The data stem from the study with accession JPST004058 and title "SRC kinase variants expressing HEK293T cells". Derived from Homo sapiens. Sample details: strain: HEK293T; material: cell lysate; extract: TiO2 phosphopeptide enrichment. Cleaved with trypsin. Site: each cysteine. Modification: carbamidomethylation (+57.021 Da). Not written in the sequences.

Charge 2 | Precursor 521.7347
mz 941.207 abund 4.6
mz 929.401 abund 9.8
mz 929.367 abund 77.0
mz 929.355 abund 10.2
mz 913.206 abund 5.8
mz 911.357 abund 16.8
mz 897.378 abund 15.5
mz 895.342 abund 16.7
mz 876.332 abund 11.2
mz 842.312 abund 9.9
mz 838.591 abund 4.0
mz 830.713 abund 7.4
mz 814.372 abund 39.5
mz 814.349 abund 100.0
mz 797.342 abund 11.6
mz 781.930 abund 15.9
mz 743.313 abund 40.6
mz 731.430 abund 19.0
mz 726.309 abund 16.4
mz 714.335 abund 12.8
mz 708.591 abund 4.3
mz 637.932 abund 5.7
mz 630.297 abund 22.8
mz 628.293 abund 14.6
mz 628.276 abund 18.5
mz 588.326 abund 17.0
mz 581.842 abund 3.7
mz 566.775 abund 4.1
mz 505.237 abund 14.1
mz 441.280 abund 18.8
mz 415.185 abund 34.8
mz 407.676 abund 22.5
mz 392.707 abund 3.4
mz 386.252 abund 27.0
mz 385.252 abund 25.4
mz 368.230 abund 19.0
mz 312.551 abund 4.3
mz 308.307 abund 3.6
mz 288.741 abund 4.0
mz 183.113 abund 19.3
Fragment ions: 385.252 y3+ +PLR, 628.293 y4+ +Y[Phospho], 743.313 y5+ +D, 814.349 y6+ +A, 407.676 y6++, 929.367 y7+ +D, 415.185 b4+, 368.230 y3-NH3+, 911.357 y7-H2O+
Candidate sequences: {"LDADY[Phospho]PLR": "99%"}
Modified residues: phosphorylation on Y5
Calculated mass: 1041.4532 Da
Explained intensity: 48%
Bond coverage: 5 of 7
Protein match: Density-regulated protein (DENR, O43583)
Location: 23-30
Taxon: Homo sapiens